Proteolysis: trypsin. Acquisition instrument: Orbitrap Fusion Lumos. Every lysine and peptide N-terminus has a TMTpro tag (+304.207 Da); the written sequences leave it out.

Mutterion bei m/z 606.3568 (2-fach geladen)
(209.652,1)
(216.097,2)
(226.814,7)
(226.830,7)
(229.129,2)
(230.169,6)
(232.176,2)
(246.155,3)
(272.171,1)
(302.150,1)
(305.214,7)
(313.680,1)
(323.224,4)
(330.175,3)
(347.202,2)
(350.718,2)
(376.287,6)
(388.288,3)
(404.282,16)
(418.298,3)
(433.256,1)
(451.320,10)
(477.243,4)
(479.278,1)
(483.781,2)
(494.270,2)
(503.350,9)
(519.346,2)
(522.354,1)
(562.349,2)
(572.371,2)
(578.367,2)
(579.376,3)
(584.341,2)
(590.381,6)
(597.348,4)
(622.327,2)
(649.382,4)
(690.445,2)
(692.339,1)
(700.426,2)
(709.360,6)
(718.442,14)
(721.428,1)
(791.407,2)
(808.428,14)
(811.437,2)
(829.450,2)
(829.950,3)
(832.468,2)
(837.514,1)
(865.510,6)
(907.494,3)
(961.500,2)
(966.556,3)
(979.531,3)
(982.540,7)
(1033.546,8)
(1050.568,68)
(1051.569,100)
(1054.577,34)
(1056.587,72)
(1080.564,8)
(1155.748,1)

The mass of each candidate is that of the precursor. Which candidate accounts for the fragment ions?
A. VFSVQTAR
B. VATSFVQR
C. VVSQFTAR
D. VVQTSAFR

C
b and y ions with a match: 6 for A, 2 for B, 12 for C and 4 for D.

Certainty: 99%
Matched peaks:
229.129: y(2)-NH3
246.155: y(2)
305.214: whole tag
330.175: y(3)-NH3
347.202: y(3)
376.287: a(1)
404.282: b(1)
477.243: y(4)-NH3
494.270: y(4)
503.350: b(2)
572.371: b(3)-H2O
590.381: b(3)
597.348: precursor-H2O²⁺
622.327: y(5)
690.445: a(4)
692.339: y(6)-NH3
700.426: b(4)-H2O
709.360: y(6)
718.442: b(4)
791.407: y(7)-NH3
808.428: y(7)
837.514: a(5)
865.510: b(5)
966.556: b(6)